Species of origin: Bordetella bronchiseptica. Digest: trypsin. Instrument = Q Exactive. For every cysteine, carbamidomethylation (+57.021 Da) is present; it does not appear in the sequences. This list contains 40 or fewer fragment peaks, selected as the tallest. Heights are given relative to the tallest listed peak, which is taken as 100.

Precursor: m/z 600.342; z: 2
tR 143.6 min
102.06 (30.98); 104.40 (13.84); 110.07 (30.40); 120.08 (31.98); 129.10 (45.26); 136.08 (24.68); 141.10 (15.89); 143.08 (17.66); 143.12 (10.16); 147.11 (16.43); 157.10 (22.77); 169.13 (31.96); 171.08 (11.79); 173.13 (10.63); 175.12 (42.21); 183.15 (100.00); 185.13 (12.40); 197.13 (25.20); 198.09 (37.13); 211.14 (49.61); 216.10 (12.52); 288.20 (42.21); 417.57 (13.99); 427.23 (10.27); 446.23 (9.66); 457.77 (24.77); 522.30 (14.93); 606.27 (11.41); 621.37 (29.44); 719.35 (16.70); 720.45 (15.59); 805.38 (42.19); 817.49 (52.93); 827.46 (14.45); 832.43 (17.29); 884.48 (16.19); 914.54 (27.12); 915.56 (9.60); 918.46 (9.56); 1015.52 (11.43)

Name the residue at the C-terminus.
R (arginine).

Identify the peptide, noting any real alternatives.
{"VGEPPVVAIYR": "99%"}

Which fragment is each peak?
175.12 -> y1; 522.30 -> y4; 621.37 -> y5; 720.45 -> y6; 817.49 -> y7; 914.54 -> y8; 457.77 -> y8²⁺; 157.10 -> b2; 129.10 -> a2; 102.06 -> E immonium; 136.08 -> Y immonium

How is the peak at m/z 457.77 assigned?
m/z 457.77 is labelled y8²⁺, which refers to the last 8 residues (PPVVAIYR), charge 2+.

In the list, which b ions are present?
b2.